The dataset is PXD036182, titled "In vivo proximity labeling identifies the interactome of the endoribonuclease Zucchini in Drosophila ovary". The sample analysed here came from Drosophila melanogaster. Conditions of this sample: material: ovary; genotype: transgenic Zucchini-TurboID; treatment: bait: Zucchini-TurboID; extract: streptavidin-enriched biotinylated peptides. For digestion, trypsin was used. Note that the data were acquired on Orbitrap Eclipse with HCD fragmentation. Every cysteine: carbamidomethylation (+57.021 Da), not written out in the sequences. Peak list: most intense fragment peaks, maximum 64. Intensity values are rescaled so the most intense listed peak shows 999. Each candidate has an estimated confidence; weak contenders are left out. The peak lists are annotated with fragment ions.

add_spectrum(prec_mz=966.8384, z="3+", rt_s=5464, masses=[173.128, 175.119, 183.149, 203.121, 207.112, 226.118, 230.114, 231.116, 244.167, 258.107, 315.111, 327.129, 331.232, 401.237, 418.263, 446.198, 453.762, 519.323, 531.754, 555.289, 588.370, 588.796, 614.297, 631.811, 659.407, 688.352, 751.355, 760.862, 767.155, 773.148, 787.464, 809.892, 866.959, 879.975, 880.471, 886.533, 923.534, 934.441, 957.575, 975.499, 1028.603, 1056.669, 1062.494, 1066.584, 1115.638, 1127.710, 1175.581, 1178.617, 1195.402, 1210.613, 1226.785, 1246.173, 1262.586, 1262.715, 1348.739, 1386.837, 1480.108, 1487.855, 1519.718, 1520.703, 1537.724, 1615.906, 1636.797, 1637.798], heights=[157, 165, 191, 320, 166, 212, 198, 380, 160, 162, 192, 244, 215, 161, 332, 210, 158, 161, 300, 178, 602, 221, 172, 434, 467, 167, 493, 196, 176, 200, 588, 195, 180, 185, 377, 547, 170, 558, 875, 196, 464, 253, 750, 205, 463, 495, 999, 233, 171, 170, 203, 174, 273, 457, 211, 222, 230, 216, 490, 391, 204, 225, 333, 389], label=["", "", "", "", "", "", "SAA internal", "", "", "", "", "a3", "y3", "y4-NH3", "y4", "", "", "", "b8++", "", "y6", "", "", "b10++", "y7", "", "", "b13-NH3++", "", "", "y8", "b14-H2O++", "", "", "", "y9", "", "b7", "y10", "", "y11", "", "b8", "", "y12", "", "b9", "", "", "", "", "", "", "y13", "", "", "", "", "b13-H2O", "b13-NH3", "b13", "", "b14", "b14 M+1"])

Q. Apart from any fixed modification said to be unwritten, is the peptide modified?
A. Yes, the peptide is modified: cyclisation to pyroglutamate on the N-terminus.

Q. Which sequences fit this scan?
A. (-17.03)-QENYRLFQLSSTSVFSAAVQAGLSALK [99%]